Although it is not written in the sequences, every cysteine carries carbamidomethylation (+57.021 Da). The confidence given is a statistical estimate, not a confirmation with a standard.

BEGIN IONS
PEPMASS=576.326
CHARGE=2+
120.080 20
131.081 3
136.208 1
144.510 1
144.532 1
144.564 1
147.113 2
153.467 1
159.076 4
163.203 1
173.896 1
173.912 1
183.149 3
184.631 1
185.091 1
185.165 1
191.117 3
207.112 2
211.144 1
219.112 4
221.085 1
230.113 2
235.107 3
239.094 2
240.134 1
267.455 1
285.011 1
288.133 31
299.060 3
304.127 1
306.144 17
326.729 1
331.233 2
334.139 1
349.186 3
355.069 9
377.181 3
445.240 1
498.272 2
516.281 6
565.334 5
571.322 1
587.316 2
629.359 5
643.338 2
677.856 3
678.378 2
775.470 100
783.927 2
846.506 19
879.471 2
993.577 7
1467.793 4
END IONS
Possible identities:
1) ASFAPISFAIK | secure, 99%
Mods: none
Formula: C56H86N12O14
Cleavages seen: 6 of 10
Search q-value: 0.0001
Protein: Splicing factor, suppressor of white-apricot homolog (Sfswap, Q3USH5)
Protein positions: 571-581
Protein's organism: Mus musculus
Precursor neutral mass: 1150.637 Da
Ions assigned: 120.080 is immonium F, 131.081 is a(2), 147.113 is y(1), 159.076 is b(2), 183.149 is int(PI-28), 191.117 is int(FA-28), 207.112 is int(SF-28), 211.144 is int(PI), 219.112 is int(FA), 235.107 is int(SF), 288.133 is b(3)-18, 306.144 is b(3), 331.233 is y(3), 349.186 is a(4), 377.181 is b(4), 445.240 is int(PISF), 516.281 is int(PISFA), 565.334 is y(5), 587.316 is b(6), 775.470 is y(7), 846.506 is y(8), 993.577 is y(9)

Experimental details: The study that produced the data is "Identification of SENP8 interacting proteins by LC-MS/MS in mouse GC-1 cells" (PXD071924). Taxonomy: Mus musculus. Anti-Flag immunoprecipitation from transfected GC-1 cell lysates, SDS-PAGE, in-gel reduction, alkylation and tryptic digestion, C18 StageTip cleanup; nanoLC (Easy-nLC 1200) on Orbitrap Fusion Lumos, data-dependent HCD, label-free quantification. Sample details: strain: GC-1 spermatogonial cell line; material: cell lysate; extract: anti-Flag immunoprecipitation, in-gel digest. The proteins were cleaved with trypsin. Measurements were performed with Orbitrap Fusion Lumos as the instrument. Where isotope peaks gave a fragment's charge, it was converted to its singly charged m/z.